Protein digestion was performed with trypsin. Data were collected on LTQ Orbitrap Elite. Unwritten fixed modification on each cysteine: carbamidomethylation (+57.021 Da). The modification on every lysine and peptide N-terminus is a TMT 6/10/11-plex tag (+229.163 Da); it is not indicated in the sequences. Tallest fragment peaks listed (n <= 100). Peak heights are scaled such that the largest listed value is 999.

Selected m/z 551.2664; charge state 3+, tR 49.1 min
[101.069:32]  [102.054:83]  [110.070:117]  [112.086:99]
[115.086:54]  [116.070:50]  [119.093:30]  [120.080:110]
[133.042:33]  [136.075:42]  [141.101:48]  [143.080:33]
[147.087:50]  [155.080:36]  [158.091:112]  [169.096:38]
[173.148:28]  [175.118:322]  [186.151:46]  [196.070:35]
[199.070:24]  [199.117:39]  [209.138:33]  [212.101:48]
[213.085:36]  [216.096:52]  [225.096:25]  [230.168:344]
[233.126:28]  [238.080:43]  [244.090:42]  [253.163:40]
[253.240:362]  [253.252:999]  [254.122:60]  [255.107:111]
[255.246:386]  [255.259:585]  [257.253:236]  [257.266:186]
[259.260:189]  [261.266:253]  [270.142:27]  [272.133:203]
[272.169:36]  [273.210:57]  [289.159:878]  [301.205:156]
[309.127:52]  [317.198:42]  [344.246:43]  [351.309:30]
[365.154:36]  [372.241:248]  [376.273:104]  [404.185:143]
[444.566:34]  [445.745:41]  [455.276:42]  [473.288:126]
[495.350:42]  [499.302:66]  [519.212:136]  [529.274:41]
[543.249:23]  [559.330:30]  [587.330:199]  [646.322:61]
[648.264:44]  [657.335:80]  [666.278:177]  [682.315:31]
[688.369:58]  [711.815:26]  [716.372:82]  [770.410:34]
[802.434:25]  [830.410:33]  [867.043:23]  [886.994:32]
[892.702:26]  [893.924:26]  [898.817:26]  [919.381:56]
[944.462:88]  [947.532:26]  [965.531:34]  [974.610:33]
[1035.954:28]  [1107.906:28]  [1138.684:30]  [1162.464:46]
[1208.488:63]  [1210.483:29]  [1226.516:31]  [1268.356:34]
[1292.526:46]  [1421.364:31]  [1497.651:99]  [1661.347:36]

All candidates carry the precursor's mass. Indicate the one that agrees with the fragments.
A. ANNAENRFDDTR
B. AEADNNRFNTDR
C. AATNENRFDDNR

Answer: C (AATNENRFDDNR). Totals of matched b and y ions: 2 for A, 2 for B and 12 for C.

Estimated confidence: 99%
Matched peaks:
y1: 175.118
y2: 289.159
y3: 404.185
y4: 519.212
y5: 666.278
b1: 301.205
b2: 372.241
b3: 473.288
b4: 587.330
b5: 716.372
b6: 830.410
b10++: 682.315
y1-NH3: 158.091
y2-NH3: 272.133
y5-H2O: 648.264
b3-H2O: 455.276
a1: 273.210
a2: 344.246
immonium E: 102.054
immonium R-NH3: 112.086
immonium F: 120.080
cleaved tag: 230.168